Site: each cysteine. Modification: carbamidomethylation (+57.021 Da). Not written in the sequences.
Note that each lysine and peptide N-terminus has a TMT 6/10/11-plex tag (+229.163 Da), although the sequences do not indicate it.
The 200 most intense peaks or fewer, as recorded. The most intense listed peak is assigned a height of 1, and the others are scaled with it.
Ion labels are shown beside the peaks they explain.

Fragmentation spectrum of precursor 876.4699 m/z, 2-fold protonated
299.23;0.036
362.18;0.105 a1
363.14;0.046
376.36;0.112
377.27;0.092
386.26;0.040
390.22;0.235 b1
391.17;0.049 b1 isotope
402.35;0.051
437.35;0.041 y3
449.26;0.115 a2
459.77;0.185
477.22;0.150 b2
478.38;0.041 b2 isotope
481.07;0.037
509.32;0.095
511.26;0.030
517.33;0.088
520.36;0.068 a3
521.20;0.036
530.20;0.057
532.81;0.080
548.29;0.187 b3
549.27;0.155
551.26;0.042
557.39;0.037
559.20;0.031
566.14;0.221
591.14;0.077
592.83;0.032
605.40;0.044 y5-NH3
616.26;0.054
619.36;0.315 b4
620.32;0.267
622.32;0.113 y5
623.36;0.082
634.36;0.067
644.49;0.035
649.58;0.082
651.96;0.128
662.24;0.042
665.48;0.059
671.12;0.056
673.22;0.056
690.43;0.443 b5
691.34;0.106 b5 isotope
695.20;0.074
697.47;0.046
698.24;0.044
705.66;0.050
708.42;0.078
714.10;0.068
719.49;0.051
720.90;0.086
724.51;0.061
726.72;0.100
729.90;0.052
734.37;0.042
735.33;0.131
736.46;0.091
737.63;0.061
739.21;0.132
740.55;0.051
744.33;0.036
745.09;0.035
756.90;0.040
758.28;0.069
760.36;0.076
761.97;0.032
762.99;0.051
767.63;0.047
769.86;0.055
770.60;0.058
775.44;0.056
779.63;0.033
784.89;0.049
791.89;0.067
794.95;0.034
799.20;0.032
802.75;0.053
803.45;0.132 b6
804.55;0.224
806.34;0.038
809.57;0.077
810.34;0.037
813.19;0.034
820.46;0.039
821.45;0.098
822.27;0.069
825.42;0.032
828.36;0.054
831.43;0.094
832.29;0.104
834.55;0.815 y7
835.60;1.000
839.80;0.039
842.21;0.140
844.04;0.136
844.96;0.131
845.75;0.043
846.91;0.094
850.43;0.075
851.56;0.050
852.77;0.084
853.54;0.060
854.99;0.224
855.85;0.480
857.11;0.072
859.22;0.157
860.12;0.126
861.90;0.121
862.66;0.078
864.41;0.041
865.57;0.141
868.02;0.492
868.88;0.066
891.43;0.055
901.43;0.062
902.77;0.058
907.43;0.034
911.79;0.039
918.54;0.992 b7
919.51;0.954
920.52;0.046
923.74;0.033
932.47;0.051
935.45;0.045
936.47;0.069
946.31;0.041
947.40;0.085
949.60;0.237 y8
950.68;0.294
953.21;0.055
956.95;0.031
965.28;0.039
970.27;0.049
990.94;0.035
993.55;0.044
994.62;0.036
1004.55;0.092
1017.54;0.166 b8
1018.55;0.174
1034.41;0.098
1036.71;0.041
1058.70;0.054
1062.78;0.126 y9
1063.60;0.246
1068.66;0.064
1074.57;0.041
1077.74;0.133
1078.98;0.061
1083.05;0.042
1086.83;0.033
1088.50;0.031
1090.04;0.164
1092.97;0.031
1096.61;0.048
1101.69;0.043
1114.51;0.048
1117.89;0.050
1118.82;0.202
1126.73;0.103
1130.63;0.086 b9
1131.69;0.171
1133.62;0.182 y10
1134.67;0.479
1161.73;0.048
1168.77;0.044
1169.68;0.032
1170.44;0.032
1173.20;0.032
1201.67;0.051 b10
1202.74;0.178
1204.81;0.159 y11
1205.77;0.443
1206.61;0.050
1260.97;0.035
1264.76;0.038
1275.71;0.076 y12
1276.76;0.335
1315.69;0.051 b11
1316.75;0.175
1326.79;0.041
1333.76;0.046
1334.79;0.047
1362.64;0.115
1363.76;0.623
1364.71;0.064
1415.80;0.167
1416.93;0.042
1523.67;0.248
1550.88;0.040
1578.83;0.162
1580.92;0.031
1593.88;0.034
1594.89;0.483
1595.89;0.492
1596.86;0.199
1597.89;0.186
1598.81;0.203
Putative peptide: CSAAALDVLANVYR [confident]
Theoretical neutral mass: 1750.9239 Da
Error: +0.8 ppm
Matched intensity: 22%
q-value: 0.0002
From protein: Transportin-1 (TNPO1, Q92973)
Position in protein: 386-399

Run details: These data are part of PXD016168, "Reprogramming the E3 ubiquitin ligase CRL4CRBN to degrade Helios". This one is from Homo sapiens. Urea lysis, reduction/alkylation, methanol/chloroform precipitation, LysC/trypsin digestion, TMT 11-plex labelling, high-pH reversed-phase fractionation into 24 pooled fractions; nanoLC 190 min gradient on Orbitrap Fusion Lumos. The sample: run type: fraction series; strain: Jurkat; material: cells; health: T-cell acute lymphoblastic leukemia cell line; time: 4 hours; tmt channels: vehicle (DMSO) x3, ALV1 1 µM, ALV2 1 µM; fraction: 16. The peptides come from proteins digested with trypsin. Data were collected with CID fragmentation on Orbitrap Fusion Lumos. The fragment scans are low resolution (about ±0.5 m/z).